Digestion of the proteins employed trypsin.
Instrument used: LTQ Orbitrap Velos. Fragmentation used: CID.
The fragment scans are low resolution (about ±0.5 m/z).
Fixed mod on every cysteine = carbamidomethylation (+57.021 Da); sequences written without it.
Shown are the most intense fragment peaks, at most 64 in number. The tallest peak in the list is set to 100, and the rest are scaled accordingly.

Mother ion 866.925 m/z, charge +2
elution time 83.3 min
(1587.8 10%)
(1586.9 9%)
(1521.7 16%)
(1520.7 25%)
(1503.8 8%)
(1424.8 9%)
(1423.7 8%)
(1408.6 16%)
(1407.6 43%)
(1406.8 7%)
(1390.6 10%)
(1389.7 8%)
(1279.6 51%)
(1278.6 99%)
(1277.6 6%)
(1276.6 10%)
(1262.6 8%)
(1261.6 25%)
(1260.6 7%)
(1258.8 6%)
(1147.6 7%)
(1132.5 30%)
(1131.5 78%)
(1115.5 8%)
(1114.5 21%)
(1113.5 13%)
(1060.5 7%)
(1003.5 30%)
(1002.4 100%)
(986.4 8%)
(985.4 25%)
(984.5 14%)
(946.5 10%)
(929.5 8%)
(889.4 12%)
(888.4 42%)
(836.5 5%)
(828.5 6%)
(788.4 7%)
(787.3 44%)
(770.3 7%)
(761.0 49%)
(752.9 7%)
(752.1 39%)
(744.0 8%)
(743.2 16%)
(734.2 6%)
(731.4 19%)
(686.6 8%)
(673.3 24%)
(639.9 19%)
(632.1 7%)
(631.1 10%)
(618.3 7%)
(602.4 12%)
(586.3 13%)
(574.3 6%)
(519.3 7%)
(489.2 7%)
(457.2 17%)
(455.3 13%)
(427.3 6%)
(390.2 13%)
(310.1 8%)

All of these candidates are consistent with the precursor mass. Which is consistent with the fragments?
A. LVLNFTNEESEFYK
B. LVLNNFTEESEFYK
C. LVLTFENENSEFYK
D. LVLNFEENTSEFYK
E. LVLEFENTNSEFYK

E. Tally of matched b and y ions: 12 for A, 12 for B, 16 for C, 13 for D and 22 for E.

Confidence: 0.99
Annotated peaks: y2 +YK 310.1, y3 +F 457.2, y4 +E 586.3, y5 +S 673.3, y6 +N 787.3, y7 +T 888.4, y8 +N 1002.4, y9 +E 1131.5, y10 +F 1278.6, y10^2 639.9, y11 +E 1407.6, y12 +L 1520.7, y12^2 761.0, b4 455.3, b5 +F 602.4, b6 +E 731.4, b8 +NT 946.5, b9 +N 1060.5, b10 +S 1147.6, b11 +E 1276.6, b12 +F 1423.7, b13 +Y 1586.9, y6-17 770.3, y8-18 984.5, y8-17 985.4, y9-18 1113.5, y9-17 1114.5, y10-18 1260.6, y10-17 1261.6, y11-17 1390.6, y12-17 1503.8, y12-18^2 752.1, b7-17 828.5, b8-17 929.5, a4 427.3, a5 574.3, y6 13C 788.4, y7 13C 889.4, y8-17 13C 986.4, y8 13C 1003.5, y9-17 13C 1115.5, y9 13C 1132.5, y10-17 13C 1262.6, b11 13C 1277.6, y10 13C 1279.6, y11 13C 1408.6, b12 13C 1424.8, y12 13C 1521.7, b13 13C 1587.8